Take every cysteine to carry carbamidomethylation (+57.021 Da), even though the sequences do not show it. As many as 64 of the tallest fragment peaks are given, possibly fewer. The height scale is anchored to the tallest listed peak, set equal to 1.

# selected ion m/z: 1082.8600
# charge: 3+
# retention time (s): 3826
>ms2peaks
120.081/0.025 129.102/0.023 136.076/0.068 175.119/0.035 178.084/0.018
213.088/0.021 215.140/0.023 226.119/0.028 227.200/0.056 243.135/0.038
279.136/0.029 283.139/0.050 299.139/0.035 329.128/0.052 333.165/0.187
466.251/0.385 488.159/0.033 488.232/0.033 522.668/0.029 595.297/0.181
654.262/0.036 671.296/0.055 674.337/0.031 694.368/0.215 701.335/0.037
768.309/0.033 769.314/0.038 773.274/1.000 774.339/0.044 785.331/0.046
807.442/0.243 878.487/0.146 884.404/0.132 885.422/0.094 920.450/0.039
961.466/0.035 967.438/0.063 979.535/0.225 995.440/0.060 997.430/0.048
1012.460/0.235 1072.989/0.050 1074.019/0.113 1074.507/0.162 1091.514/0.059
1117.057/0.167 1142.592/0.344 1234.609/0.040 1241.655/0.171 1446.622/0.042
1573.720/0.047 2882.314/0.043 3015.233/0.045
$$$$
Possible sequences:
  [+42.0106]-QCWGVNVQPYSGSPANFAVYTALVEPHGR - 90%
Molecular formula: C146H212N40O43S; Calculated monoisotopic mass: 3245.5353 Da; Mass error: +7.1 ppm; Backbone bonds with an ion: 10 of 28; Protein: Serine hydroxymethyltransferase, cytosolic (SHMT1, P34896); Position in protein: 109-137; Organism: Homo sapiens
Annotated peaks: 120.081 [imm(F)]; 136.076 [imm(Y)]; 175.119 [y1]; 226.119 [int(QP)]; 283.139 [int(PAN)]; 466.251 [y4]; 595.297 [y5]; 694.368 [y6]; 769.314 [b6-H2O]; 807.442 [y7]; 878.487 [y8]; 979.535 [y9]; 997.430 [b8-NH3]; 1117.057 [y21++]; 1142.592 [y10]; 1241.655 [y11]

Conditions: Sample source (organism): Homo sapiens. Fragmented using HCD.